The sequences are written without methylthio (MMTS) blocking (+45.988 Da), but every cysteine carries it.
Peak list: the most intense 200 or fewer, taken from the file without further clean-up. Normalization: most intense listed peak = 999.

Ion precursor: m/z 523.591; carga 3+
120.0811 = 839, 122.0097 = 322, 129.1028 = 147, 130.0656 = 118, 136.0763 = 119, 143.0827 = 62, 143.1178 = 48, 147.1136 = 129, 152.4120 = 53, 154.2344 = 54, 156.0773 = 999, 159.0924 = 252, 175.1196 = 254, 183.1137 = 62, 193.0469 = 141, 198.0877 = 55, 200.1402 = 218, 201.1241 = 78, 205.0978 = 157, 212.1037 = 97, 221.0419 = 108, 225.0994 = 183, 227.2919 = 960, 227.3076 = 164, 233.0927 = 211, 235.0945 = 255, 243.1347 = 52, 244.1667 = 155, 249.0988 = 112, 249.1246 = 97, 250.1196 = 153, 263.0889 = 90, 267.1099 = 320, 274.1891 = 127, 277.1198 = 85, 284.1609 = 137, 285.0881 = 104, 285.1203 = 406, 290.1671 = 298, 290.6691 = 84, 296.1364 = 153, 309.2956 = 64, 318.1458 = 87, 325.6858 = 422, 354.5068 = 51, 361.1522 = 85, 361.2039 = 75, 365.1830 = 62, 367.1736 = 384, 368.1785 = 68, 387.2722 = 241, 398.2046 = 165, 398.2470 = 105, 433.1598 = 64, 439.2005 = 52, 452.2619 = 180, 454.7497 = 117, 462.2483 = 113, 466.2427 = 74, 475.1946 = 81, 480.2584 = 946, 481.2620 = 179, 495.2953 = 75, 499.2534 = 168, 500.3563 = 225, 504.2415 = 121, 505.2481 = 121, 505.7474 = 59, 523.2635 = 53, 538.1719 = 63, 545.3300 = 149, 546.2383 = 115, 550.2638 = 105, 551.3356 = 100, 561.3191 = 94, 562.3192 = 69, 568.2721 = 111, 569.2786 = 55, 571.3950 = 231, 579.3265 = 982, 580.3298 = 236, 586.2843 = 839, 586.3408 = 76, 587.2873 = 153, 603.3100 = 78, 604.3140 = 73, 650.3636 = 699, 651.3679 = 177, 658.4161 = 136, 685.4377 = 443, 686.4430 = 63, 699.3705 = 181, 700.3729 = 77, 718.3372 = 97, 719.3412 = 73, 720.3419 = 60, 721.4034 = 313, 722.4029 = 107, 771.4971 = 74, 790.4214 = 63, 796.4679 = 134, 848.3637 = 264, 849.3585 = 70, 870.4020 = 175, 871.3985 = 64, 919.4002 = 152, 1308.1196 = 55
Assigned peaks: 156.0773 y1 | 285.1203 y2 | 398.2046 y3 | 499.2534 y4 | 586.2843 y5 | 699.3705 y6 | 848.3637 y7 | 919.4002 y8 | 225.0994 b2 | 296.1364 b3 | 367.1736 b4 | 480.2584 b5 | 579.3265 b6 | 290.1671 b6 2+ | 650.3636 b7 | 325.6858 b7 2+ | 721.4034 b8 | 361.2039 b8 2+ | 870.4020 b9 | 267.1099 y2-H2O | 568.2721 y5-H2O | 462.2483 b5-H2O | 561.3191 b6-H2O | 452.2619 a5 | 551.3356 a6 | 143.0827 internal AA | 183.1137 internal IS-H2O | 193.0469 internal AC-CO | 201.1241 internal IS | 221.0419 internal AC | 235.0945 internal CI-CO | 243.1347 internal IE | 263.0889 internal CI | 290.6691 b6 2+ isotope | 368.1785 b4 isotope | 481.2620 b5 isotope | 562.3192 b6-H2O isotope | 569.2786 y5-H2O isotope | 580.3298 b6 isotope | 587.2873 y5 isotope | 651.3679 b7 isotope | 700.3729 y6 isotope | 722.4029 b8 isotope | 871.3985 b9 isotope
Call: HSAALVAACISTIEH
Probability: 99%
Runners-up: none in contention
Monoisotopic mass: 1567.7487 Da | Share of listed intensity explained: 54% | Measured neutral mass: 1567.751 Da | Peptide ends: one end was not made by the enzyme | Residues whose order the peaks leave open: H1-S2

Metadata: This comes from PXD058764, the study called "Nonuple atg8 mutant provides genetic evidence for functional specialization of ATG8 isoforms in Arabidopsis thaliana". Taxon: Arabidopsis thaliana. Conditions of this sample: strain: Col-0; material: seedlings, 7-day-old; extract: streptavidin pull-down of biotinylated proteins, on-bead trypsin digest. Digestion was done with trypsin. MS/MS on Orbitrap Exploris 480, fragmentation by HCD.